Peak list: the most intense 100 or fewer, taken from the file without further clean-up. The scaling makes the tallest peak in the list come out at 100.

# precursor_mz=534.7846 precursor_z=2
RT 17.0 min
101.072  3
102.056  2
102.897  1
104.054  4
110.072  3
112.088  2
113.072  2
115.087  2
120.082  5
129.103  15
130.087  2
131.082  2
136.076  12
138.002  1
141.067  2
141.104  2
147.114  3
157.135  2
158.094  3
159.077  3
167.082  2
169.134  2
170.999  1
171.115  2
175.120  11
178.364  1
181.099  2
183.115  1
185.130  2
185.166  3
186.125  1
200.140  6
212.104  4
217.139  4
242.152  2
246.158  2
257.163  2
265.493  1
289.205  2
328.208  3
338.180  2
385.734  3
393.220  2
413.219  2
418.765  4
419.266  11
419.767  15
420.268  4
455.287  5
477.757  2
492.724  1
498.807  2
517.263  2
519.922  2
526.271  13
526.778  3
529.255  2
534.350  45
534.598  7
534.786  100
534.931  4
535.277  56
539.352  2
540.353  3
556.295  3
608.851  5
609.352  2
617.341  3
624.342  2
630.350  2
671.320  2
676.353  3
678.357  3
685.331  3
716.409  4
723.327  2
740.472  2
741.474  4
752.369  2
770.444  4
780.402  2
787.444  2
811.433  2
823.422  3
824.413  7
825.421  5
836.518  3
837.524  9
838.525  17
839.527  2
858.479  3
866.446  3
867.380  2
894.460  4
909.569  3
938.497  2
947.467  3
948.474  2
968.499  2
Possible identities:
1) NIREYFAR [99%]
Modifications: none
Backbone bonds with an ion: 6 of 7
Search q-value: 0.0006
Interpreted peaks:
| m/z | ion |
|---|---|
| 534.79 | precursor(2+) |
| 526.27 | precursor-NH3(2+) |
| 136.08 | immonium Y |
| 175.12 | y1 |
| 824.41 | y6-NH3 |
| 200.14 | a2 |
| 120.08 | immonium F |
| 825.42 | y6-NH3 13C |
| 894.46 | b7 |
| 526.78 | precursor-NH3(2+) 13C |
| 685.33 | y5 |
| 556.30 | y4 |
| 158.09 | y1-NH3 |
| 676.35 | b5 |
| 823.42 | b6 |
| 102.06 | immonium E |
| 112.09 | immonium R-NH3 |
| 393.22 | y3 |
| 477.76 | y7(2+) |
| 246.16 | y2 |

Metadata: Sample organism: Acididesulfobacillus acetoxydans. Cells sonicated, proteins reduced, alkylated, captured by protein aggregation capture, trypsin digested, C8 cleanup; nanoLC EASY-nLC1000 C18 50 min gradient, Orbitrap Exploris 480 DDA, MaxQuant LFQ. Sample details: strain: DSM 29876; material: cells; medium: anoxic basal medium with glycerol and yeast extract; time: mid-exponential phase; treatment: nitrate as electron acceptor (20 mM nitrate). Protease: trypsin. Data were collected with HCD fragmentation on Orbitrap Exploris 480.